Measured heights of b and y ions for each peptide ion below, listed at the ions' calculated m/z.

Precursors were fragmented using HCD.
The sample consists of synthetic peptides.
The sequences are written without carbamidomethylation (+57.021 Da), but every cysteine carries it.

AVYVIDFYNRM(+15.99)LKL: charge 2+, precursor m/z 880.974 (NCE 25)
171.113	14 [b2]
260.197	33 [y2]
334.176	100 [b3]
373.281	7 [y3]
433.245	85 [b4]
546.329	17 [b5]
621.319	7 [b10++]
661.356	19 [b6]
664.855	15 [y10++]
676.417	6 [y5]
694.837	21 [b11++]
714.389	13 [y11++]
790.460	12 [y6]
795.921	52 [y12++]
808.424	5 [b7]
815.427	11 [b13++]
953.524	17 [y7]
971.487	5 [b8]
1085.530	7 [b9]
1100.592	27 [y8]
1215.619	40 [y9]
1241.631	5 [b10]
1328.703	27 [y10]
1388.667	8 [b11]
1427.771	10 [y11]
1501.751	23 [b12]

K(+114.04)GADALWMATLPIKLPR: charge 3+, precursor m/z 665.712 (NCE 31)
175.119	2 [y1]
272.172	5 [y2]
300.167	4 [b2]
362.247	26 [y6++]
371.204	7 [b3]
385.256	4 [y3]
418.789	5 [y7++]
428.719	9 [b7++]
469.313	2 [y8++]
486.231	4 [b4]
494.239	8 [b8++]
504.832	5 [y9++]
513.351	8 [y4]
529.758	6 [b9++]
557.268	6 [b5]
570.352	6 [y10++]
580.282	4 [b10++]
626.435	4 [y5]
663.392	8 [y11++]
670.352	22 [b6]
719.934	3 [y12++]
723.488	100 [y6]
755.452	4 [y13++]
812.966	5 [y14++]
836.572	10 [y7]
848.484	9 [y15++]
856.431	28 [b7]
876.995	10 [y16++]
937.619	17 [y8]
987.472	5 [b8]
1008.656	18 [y9]
1058.509	4 [b9]
1139.697	7 [y10]
1159.556	4 [b10]
1272.641	2 [b11]
1325.776	2 [y11]

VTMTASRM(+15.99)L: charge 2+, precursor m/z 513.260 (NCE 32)
132.102	6 [y1]
201.123	44 [b2]
279.137	3 [y2]
413.202	5 [y7++]
435.238	3 [y3]
522.270	28 [y4]
593.308	55 [y5]
694.355	100 [y6]
747.382	3 [b7]
825.396	93 [y7]
926.443	31 [y8]

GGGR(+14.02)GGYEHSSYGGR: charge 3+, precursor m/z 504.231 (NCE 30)
175.119	4 [y1]
289.162	9 [y3]
374.672	2 [b8++]
382.178	23 [y7++]
443.202	52 [b9++]
446.699	1 [y8++]
452.225	18 [y4]
456.231	2 [b6]
486.718	24 [b10++]
530.234	5 [b11++]
539.257	52 [y5]
585.252	5 [y11++]
611.765	1 [b12++]
619.295	15 [b7]
626.289	100 [y6]
640.276	3 [b13++]
668.787	2 [b14++]
748.337	69 [b8]
763.348	10 [y7]
885.396	2 [b9]